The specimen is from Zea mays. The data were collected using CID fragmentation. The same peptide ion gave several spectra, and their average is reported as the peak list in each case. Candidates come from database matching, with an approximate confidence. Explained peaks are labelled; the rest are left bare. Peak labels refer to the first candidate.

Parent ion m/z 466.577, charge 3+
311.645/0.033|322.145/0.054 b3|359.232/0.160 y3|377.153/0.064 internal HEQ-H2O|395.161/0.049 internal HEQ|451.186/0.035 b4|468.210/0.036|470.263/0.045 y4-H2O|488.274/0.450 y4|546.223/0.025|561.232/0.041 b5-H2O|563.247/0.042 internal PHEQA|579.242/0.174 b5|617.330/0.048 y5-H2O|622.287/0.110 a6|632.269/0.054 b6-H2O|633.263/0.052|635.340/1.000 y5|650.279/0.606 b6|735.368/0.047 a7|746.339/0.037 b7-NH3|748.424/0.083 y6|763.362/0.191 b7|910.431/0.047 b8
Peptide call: SPHEQAIFEIAR
ID confidence: 0.99
Modifications: none | Calculated monoisotopic mass: 1396.7099 Da | Residues whose order the peaks leave open: S1-H3, I10-R12